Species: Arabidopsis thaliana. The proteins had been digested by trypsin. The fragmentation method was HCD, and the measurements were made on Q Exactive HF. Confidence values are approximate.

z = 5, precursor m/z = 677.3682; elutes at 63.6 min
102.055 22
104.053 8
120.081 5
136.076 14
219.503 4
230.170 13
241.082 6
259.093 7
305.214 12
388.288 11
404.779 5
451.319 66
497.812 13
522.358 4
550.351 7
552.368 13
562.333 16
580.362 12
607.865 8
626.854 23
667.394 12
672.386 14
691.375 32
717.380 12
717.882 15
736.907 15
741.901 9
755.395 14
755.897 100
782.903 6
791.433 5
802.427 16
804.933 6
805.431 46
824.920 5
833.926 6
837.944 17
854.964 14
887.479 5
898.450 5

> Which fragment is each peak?
y1 451.32, y2 580.36, y3 667.39, y4^2 550.35, y5^2 607.87, y6^2 672.39, y7^2 736.91, y8^2 802.43, y9^2 837.94, y10^2 887.48, b2^2 404.78, b4^2 497.81, b5^2 562.33, b6^2 626.85, b7^2 691.38, b8^2 755.90, b9^2 805.43, b10^2 854.96, internal EE-18 241.08, internal EE 259.09, imm E 102.06, imm M 104.05, cleaved tag 305.21

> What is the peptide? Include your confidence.
* [TMTpro]-AK[TMTpro]GEEEEEVVAMEEDK[TMTpro]SEK[TMTpro] [almost certain]